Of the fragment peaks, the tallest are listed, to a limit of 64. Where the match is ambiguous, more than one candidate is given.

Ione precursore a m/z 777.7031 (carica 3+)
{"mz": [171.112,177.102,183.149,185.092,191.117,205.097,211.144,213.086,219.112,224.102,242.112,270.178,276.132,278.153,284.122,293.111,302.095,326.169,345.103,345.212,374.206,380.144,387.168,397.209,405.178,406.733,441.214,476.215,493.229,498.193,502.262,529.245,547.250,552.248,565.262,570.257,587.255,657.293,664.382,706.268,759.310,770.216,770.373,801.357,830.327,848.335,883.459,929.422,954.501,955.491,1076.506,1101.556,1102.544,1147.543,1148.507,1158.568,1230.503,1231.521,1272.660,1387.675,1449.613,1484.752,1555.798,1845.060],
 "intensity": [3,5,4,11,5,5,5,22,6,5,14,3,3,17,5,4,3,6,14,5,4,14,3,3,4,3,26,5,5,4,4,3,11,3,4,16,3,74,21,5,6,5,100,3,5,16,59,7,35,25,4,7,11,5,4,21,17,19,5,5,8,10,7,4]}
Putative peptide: GDEPGSYAAPDLGFAILSEYMK [high, 99%]
Mods: none
Formula: C105H155N23O35S
Calculated mass: 2330.0777 Da
Intensity explained: 72%
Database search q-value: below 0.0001
Source protein: N-acetyltransferase domain-containing protein (SMACR_07665, A0A8S8ZBR6)
Location: 100-121
Peak annotations:
171.112	LG internal
177.102	GF-28 internal
185.092	PD-28 internal
191.117	FA-28 internal
205.097	GF internal
213.086	PD internal
219.112	FA internal
224.102	PGS-18 internal
242.112	PGS internal
276.132	GFA internal
278.153	y2
284.122	EPG internal
293.111	EY internal
302.095	b3
326.169	PDL internal
380.144	SEY internal
397.209	APDL internal
405.178	PGSY internal
441.214	y3
476.215	PGSYA internal
493.229	LSEY internal
547.250	PGSYAA internal
552.248	y4-18
570.257	y4
657.293	y5
706.268	b7
770.373	y6
830.327	b9-18
848.335	b9
883.459	y7
954.501	y8
1101.556	y9
1158.568	y10
1230.503	b13

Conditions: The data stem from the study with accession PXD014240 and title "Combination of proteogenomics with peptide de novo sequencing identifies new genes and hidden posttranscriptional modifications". Species: Sordaria macrospora. Sample conditions: strain: R19027 (wild type); genotype: wild type; genome: PRJNA391581; material: mycelium; time: 7 days; medium: BMM liquid medium; method: trypsin digestion, pH 8. Proteolytic enzyme: trypsin.